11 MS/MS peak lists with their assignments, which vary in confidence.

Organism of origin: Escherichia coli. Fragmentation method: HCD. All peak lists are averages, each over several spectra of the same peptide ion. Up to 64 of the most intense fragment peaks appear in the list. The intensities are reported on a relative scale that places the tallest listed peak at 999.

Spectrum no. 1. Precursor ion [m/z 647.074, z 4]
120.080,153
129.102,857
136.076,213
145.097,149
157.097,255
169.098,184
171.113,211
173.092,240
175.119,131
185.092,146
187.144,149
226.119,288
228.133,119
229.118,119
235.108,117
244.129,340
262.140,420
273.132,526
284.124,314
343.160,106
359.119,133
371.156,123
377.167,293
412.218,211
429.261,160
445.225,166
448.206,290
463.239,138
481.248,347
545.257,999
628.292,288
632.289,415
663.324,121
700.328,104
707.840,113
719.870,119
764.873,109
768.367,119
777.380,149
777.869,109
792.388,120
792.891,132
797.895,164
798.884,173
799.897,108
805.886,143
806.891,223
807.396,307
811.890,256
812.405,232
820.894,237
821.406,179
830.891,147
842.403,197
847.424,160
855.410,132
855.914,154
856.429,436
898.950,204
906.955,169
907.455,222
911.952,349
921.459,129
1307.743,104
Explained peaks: 545.257 = y5, 273.132 = y5²⁺, 262.140 = y2, 632.289 = y6, 244.129 = y2-H2O, 284.124 = internal-PAD, 377.167 = y3, 448.206 = y4, 136.076 = Imm-Y, 171.113 = b2, 412.218 = internal-PADK, 371.156 = internal-SPAD, 343.160 = internal-VEN
Candidate sequences:
1. LGVENDIALLNYLSSVTLSPADKD plus a potassium ion in place of a proton (+37.956 Da), site not determined: 90%
From protein: Transcriptional regulatory protein RcsB (rcsB, P0DMC7)

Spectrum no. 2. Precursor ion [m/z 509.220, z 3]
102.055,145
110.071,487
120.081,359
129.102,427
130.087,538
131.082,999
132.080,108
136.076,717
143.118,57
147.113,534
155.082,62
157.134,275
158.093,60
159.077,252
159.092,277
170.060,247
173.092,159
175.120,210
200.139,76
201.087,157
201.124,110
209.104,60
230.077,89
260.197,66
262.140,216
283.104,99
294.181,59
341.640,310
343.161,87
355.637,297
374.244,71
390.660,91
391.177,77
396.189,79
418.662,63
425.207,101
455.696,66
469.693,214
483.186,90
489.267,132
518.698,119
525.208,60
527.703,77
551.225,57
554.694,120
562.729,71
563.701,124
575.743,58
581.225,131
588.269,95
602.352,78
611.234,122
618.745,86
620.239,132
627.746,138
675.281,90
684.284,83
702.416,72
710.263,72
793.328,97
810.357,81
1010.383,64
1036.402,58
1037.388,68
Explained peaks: 131.082 = a2, 136.076 = Imm-Y, 130.087 = y1-NH3, 147.113 = y1, 129.102 = y1-H2O, 159.077 = b2, 262.140 = y2, 102.055 = Imm-E, 627.746 = y10²⁺, 581.225 = b6, 425.207 = y3, 588.269 = y4, 675.281 = y11-H2O²⁺, 618.745 = y10-H2O²⁺, 684.284 = y11²⁺, 710.263 = b7
Candidate sequences:
1. SALAEAEVEYYDK and a potassium ion in place of a proton (+37.956 Da), position not fixed by the fragments: 99%
From protein: Isoleucine--tRNA ligase (ileS, P00956)

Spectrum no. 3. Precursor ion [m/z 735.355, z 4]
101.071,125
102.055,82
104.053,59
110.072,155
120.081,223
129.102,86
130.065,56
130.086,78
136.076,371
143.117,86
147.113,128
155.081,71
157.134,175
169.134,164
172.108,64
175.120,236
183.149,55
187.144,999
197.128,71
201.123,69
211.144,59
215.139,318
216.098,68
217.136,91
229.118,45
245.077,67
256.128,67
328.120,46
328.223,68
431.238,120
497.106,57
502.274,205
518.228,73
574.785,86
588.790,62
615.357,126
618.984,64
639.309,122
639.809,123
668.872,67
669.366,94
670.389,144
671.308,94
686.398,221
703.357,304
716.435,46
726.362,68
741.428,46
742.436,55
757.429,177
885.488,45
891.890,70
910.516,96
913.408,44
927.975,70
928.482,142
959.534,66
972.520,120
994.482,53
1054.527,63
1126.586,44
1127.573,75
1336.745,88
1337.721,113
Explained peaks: 187.144 = a2, 136.076 = Imm-Y, 215.139 = b2, 175.120 = y1, 686.398 = y7, 502.274 = y5, 757.429 = y8, 110.072 = Imm-H, 928.482 = y19²⁺, 615.357 = y6, 101.071 = Imm-Q, 972.520 = y10, 431.238 = y4, 669.366 = y7-NH3, 102.055 = Imm-E, 197.128 = b2-H2O, 891.890 = b16²⁺, 201.123 = internal-LS, 216.098 = internal-SQ, 328.223 = b3, 726.362 = y15²⁺, 245.077 = internal-DE, 1054.527 = y21²⁺, 104.053 = Imm-M, 885.488 = y9
Candidate sequences:
1. TLLMDEQDHGYALTGDALSQAAIAAANR plus a sodium ion in place of a proton (+21.982 Da), site not determined: 99%
From protein: Cytidine deaminase (cdd, P0ABF6)

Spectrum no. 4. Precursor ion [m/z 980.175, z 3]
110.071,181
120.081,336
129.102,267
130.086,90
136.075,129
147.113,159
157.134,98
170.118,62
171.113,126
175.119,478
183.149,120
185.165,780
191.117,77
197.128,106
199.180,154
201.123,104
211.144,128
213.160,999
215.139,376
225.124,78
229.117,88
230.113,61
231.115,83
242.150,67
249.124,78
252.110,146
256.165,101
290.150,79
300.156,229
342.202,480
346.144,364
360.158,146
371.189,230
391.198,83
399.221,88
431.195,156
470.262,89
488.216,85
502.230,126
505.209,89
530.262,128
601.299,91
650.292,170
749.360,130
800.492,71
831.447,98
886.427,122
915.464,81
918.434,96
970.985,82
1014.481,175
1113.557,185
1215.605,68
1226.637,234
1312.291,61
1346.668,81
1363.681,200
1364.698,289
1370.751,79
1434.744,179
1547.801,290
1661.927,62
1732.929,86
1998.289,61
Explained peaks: 213.160 = b2, 185.165 = a2, 342.202 = b3, 175.119 = y1, 1547.801 = y13, 1364.698 = y11 isotope, 1226.637 = y10, 300.156 = internal-EIG, 1363.681 = y11, 1113.557 = y9, 110.071 = Imm-H, 1434.744 = y12, 1014.481 = y8, 650.292 = y5, 749.360 = y6, 136.075 = Imm-Y, 171.113 = internal-IG, 886.427 = y7, 201.123 = internal-VE-CO, 229.117 = internal-VE, 1346.668 = y11-NH3
Candidate sequences:
1. VLEIGTGSGYQ(+0.98)TAILAHLVQHVC(+57.02)SVER: 90%
Mods: deamidation on Q11 and carbamidomethylation on C23; Monoisotopic mass: 2937.5018 Da; From protein: Protein-L-isoaspartate O-methyltransferase (pcm, P0A7A5); Residues the ladder does not order: V1-L2, I4-I14, C23-E26

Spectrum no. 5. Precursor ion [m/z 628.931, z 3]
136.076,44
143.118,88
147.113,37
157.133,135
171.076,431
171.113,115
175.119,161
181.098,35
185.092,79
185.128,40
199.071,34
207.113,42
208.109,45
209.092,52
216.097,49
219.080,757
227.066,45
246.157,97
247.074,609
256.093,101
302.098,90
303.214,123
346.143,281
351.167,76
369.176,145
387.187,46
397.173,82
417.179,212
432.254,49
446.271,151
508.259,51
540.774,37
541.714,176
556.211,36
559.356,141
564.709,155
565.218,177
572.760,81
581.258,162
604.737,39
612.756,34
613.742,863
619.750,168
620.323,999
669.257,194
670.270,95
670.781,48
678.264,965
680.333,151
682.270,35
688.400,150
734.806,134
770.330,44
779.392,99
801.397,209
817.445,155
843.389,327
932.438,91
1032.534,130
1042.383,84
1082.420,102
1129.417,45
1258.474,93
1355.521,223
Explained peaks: 678.264 = y9²⁺, 219.080 = a2, 247.074 = b2, 843.389 = b8, 346.143 = b3, 1355.521 = y9, 417.179 = b4, 669.257 = y9-H2O²⁺, 175.119 = y1, 734.806 = y10²⁺, 303.214 = y2, 1258.474 = y8, 1042.383 = y6, 432.254 = y3, 770.330 = y11²⁺
Candidate sequences:
1. DMVAIPSESC(+305.07)DEKR: 95%
Mods: glutathionylation on C10; Monoisotopic mass: 1883.7699 Da; From protein: Uncharacterized protein YgeY (ygeY, P65807); Residues the ladder does not order: D1-M2, S7-E8, S9-D11

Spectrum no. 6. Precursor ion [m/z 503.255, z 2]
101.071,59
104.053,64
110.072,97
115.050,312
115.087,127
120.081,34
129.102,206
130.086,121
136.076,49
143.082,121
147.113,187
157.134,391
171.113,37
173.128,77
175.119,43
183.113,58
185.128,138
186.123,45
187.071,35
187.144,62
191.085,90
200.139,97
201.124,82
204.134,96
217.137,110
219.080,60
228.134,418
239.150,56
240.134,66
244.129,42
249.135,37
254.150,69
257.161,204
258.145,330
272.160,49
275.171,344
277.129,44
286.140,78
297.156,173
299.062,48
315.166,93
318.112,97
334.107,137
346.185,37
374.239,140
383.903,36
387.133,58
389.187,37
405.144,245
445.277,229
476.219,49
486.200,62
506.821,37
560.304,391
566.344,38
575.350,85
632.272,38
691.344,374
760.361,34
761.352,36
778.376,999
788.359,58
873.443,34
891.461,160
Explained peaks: 778.376 = y7, 228.134 = b2, 560.304 = y5, 691.344 = y6, 275.171 = y2, 258.145 = y2-NH3, 115.050 = b1, 405.144 = internal-SMDA, 445.277 = y4, 129.102 = y1-H2O, 257.161 = y2-H2O, 147.113 = y1, 297.156 = b3-H2O, 891.461 = y8, 374.239 = y3, 334.107 = internal-SMD, 130.086 = y1-NH3, 200.139 = a2, 318.112 = internal-MDA, 315.166 = b3, 191.085 = internal-SM-CO, 201.124 = internal-LS, 286.140 = internal-DAV, 173.128 = internal-LS-CO, 104.053 = Imm-M, 219.080 = internal-SM, 101.071 = Imm-Q, 183.113 = internal-LS-H2O, 632.272 = b6, 171.113 = internal-AV, 761.352 = y7-NH3, 187.071 = internal-DA, 760.361 = y7-H2O, 873.443 = y8-H2O
Candidate sequences:
1. (+43.01)-ALSMDAVQK: 99%
Mods: carbamylation on the N-terminus; Monoisotopic mass: 1004.4961 Da; Residues the ladder does not order: none

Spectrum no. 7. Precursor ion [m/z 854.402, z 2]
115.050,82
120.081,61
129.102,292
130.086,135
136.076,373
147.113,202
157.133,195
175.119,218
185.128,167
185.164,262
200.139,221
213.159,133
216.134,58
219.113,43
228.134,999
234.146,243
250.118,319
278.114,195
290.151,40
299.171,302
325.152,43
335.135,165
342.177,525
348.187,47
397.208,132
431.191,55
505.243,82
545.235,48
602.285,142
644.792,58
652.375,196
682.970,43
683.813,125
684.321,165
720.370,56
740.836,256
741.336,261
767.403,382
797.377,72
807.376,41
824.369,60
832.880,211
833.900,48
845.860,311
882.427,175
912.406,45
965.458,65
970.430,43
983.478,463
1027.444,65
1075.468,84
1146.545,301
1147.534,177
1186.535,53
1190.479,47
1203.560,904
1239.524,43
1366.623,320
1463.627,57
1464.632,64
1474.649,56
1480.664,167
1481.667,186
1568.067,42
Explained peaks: 228.134 = b2, 1203.560 = y10, 342.177 = b3, 983.478 = y8, 767.403 = y6, 136.076 = Imm-Y, 1366.623 = y11, 250.118 = internal-NY-CO, 1146.545 = y9, 129.102 = y1-H2O, 741.336 = y12²⁺ isotope, 740.836 = y12²⁺, 234.146 = y2, 200.139 = a2, 147.113 = y1, 652.375 = y5, 278.114 = internal-NY, 1481.667 = y12 isotope, 1147.534 = y9 isotope, 882.427 = y7, 1480.664 = y12, 684.321 = y11²⁺ isotope, 335.135 = internal-NYG, 602.285 = y10²⁺, 130.086 = y1-NH3, 397.208 = y3, 683.813 = y11²⁺, 505.243 = b4, 115.050 = b1, 797.377 = y13²⁺, 965.458 = y8-H2O, 1464.632 = y12-NH3 isotope, 216.134 = y2-H2O, 1463.627 = y12-NH3, 1474.649 = b12, 1186.535 = y10-NH3, 545.235 = b5-NH3, 325.152 = b3-NH3
Candidate sequences:
1. (+43.01)-AINYGYTDDRVYSK: 99%
Mods: carbamylation on the N-terminus; Monoisotopic mass: 1706.7900 Da; From protein: Fructose-bisphosphate aldolase class 1 (fbaB, P0A991); Residues the ladder does not order: R10-V11

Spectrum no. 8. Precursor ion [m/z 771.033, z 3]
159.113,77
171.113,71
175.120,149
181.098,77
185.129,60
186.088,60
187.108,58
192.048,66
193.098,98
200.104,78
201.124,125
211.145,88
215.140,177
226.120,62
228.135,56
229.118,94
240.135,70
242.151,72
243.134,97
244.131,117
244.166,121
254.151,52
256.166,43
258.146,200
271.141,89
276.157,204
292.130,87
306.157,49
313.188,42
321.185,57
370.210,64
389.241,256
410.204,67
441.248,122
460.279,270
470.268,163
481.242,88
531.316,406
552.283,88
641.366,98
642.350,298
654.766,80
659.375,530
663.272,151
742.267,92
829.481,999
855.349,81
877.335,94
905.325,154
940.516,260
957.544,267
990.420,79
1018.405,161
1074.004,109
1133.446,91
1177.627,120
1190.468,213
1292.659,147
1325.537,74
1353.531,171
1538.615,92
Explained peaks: 829.481 = y8, 659.375 = y6, 531.316 = y5, 642.350 = y6-NH3, 460.279 = y4, 957.544 = y9, 940.516 = y9-NH3, 389.241 = y3, 276.157 = y2, 258.146 = y2-H2O, 215.140 = internal-LE-CO, 470.268 = y9-H2O²⁺, 1177.627 = y11, 641.366 = y6-H2O, 243.134 = internal-LE, 271.141 = internal-QAA, 292.130 = internal-YQ, 200.104 = internal-QA, 159.113 = internal-SV-CO, 242.151 = internal-IQ, 171.113 = internal-GI, 370.210 = internal-GIQA, 186.088 = internal-QG, 185.129 = internal-AL, 187.108 = internal-SV, 321.185 = y6-H2O²⁺, 228.135 = internal-IN, 256.166 = internal-AAL, 313.188 = internal-IQA
Candidate sequences:
1. YCDSVVCHINGYQGIQAALEK: 90%
Mods: none; Monoisotopic mass: 2310.0773 Da; From protein: NADH-quinone oxidoreductase subunit E (nuoE, P0AFD1); Residues the ladder does not order: Y1-N10, G11-Y12, G14-I15, E20-K21

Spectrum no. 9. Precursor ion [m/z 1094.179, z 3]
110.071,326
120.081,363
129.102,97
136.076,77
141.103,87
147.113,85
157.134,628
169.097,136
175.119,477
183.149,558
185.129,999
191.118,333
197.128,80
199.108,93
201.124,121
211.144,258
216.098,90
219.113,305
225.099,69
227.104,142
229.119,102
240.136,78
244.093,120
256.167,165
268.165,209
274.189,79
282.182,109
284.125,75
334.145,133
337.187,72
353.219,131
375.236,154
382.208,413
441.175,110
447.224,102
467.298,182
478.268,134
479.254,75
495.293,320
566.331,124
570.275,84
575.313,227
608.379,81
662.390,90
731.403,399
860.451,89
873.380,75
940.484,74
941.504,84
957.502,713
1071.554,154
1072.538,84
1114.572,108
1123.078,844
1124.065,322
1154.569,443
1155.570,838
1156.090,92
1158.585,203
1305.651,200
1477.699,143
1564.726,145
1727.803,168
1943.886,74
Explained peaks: 185.129 = internal-IA, 957.502 = y9, 157.134 = internal-IA-CO, 183.149 = a2, 175.119 = y1, 382.208 = b4, 731.403 = y7, 120.081 = Imm-F, 191.118 = internal-AF-CO, 110.071 = Imm-H, 495.293 = b5, 219.113 = internal-AF, 211.144 = b2, 575.313 = y5, 268.165 = b3, 1158.585 = y11, 1305.651 = y12, 467.298 = a5, 375.236 = y3, 1071.554 = y10, 1477.699 = y14, 227.104 = internal-PE, 478.268 = b5-NH3, 334.145 = internal-AFD, 201.124 = internal-TV, 441.175 = internal-HSTD, 447.224 = internal-IAFD, 199.108 = internal-PE-CO, 662.390 = b7-NH3, 860.451 = y8, 941.504 = b9, 608.379 = b6, 274.189 = y2, 136.076 = Imm-Y, 479.254 = y9²⁺, 284.125 = internal-PEG, 940.484 = y9-NH3, 225.099 = internal-HS
Candidate sequences:
1. PLGNLIAFDVHSTDYC(+57.02)GDFSNPEGVAETVR: 99%
Mods: carbamidomethylation on C16; Monoisotopic mass: 3279.5143 Da; From protein: dTDP-4-dehydrorhamnose reductase (rfbD, P37760); Residues the ladder does not order: P1-L2, A7-D9, V10-C16, G17-D18, G24-V25, A26-E27

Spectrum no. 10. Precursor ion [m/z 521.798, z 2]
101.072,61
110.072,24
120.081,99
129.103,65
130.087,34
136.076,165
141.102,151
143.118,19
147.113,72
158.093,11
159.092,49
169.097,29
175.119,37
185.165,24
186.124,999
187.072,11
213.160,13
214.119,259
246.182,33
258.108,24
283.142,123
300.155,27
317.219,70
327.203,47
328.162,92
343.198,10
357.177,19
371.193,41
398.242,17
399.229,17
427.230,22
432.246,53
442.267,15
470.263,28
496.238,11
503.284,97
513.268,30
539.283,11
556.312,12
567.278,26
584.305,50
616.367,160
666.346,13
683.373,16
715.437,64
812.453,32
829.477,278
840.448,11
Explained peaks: 186.124 = a2, 829.477 = y8, 214.119 = b2, 616.367 = y6, 503.284 = y5, 328.162 = b3, 147.113 = y1, 317.219 = y3, 129.103 = y1-H2O, 715.437 = y7, 432.246 = y4, 327.203 = internal-NVL, 371.193 = internal-LADA, 130.087 = y1-NH3, 246.182 = y2, 812.453 = y8-NH3, 300.155 = internal-LAD, 258.108 = internal-ADA, 185.165 = internal-VL-CO, 427.230 = b4, 357.177 = internal-ADAV, 399.229 = a4, 398.242 = internal-NVLA, 213.160 = internal-VL, 187.072 = internal-AD
Candidate sequences:
1. (+57.02)-GVNVLADAVK: 99%
Mods: carbamidomethylation on the N-terminus; Monoisotopic mass: 1041.5819 Da; From protein: Chaperonin GroEL (groEL, P0A6F5); Residues the ladder does not order: G1-V2

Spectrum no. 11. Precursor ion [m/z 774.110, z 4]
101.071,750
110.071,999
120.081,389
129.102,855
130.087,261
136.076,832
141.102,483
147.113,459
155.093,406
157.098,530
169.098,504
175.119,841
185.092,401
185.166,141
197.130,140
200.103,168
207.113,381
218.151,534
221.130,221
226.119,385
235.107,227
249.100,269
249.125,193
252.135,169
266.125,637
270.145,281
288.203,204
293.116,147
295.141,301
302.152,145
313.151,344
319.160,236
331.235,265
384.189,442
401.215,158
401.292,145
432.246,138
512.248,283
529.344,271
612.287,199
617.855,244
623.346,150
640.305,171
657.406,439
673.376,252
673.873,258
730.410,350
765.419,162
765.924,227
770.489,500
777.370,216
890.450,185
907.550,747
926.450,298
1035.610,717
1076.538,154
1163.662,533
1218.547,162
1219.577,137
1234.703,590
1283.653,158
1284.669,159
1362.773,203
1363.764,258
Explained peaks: 110.071 = Imm-H, 129.102 = y1-H2O, 136.076 = Imm-Y, 101.071 = Imm-Q, 266.125 = internal-GHA, 218.151 = y2, 169.098 = b2, 141.102 = a2, 147.113 = y1, 120.081 = Imm-F, 270.145 = b3, 331.235 = y3, 130.087 = y1-NH3, 252.135 = b3-H2O, 623.346 = y5
Candidate sequences:
1. PATFYQM(+15.99)QDNGKPVEGHASQMHYELAK: 35%
2. PATFYQMQDNGKPVEGHASQM(+15.99)HYELAK: 20%
Localization is not certain.